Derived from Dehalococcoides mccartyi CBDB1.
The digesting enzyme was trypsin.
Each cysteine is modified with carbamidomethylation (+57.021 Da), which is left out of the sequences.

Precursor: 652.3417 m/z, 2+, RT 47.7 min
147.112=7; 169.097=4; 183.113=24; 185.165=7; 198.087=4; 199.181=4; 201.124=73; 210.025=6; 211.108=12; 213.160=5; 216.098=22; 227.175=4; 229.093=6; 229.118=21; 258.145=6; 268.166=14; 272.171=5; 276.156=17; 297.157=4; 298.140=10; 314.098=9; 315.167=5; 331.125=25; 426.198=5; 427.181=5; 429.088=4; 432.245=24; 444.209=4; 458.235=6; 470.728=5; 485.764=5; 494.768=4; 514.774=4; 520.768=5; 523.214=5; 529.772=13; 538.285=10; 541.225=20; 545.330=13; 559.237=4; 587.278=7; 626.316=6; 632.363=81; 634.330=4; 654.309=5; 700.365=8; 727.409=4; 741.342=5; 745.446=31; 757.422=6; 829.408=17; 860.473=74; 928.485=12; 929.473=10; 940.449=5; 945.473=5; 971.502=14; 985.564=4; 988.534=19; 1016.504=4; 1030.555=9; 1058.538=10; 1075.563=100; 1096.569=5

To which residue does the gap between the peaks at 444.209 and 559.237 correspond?
For a gap of 115.028, the match is aspartate (D), with residue mass 115.027.

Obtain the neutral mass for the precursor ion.
Neutral mass = 2 × (m/z − 1.00728) = 1302.669 Da.

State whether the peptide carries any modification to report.
Nope.

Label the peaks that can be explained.
m/z 147.11: y1 +K
m/z 276.16: y2 +E
m/z 432.25: y4 +GV
m/z 545.33: y5 +L
m/z 632.36: y6 +S
m/z 745.45: y7 +I
m/z 860.47: y8 +D
m/z 988.53: y9 +Q
m/z 494.77: y9^2+
m/z 1075.56: y10 +S
m/z 538.29: y10^2+
m/z 229.12: b2 +EV
m/z 444.21: b4 +SQ
m/z 559.24: b5 +D
m/z 258.15: y2-H2O
m/z 971.50: y9-NH3
m/z 485.76: y9-H2O^2+
m/z 1058.54: y10-NH3
m/z 529.77: y10-NH3^2+
m/z 211.11: b2-H2O
m/z 298.14: b3-H2O
m/z 426.20: b4-H2O
m/z 427.18: b4-NH3
m/z 541.23: b5-H2O
m/z 654.31: b6-H2O
m/z 741.34: b7-H2O
m/z 201.12: a2
m/z 198.09: internal SQ-H2O
m/z 216.10: internal SQ
m/z 297.16: internal VSQ-H2O
m/z 315.17: internal VSQ
m/z 331.13: internal SQD

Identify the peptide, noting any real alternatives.
EVSQDISLGVEK (firm)

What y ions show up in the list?
y1, y2, y4, y5, y6, y7, y8, y9 and y10.

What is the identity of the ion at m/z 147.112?
m/z 147.112 corresponds to y1, i.e. the last residue (K), charge 1+.